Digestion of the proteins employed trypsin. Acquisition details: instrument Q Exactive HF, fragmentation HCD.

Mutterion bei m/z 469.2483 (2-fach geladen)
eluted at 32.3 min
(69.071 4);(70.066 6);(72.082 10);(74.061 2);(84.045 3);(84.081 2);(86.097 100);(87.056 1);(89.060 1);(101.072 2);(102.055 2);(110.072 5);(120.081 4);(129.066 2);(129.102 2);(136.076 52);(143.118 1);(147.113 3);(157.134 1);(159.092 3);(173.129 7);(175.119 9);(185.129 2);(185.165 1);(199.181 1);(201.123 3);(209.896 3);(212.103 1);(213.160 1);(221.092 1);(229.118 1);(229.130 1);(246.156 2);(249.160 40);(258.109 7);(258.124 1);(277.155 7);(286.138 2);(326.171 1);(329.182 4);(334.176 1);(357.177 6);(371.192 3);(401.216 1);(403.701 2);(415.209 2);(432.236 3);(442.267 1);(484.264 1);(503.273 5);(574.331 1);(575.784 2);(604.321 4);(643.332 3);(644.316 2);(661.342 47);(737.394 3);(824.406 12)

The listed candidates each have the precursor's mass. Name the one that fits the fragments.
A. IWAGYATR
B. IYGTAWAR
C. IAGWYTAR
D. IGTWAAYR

IYGTAWAR, listed as B.

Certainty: 0.99
Fragment matches: {"74.061": "imm T", "86.097": "imm L/I", "136.076": "imm Y", "159.092": "imm W", "175.119": "y1", "221.092": "internal-YG", "229.130": "y2-NH3", "246.156": "y2", "249.160": "a2", "258.124": "internal-AW", "277.155": "b2", "334.176": "b3", "403.701": "y7-H2O 2+", "415.209": "y3-NH3", "432.236": "y3", "503.273": "y4", "604.321": "y5", "643.332": "y6-H2O", "644.316": "y6-NH3", "661.342": "y6", "824.406": "y7"}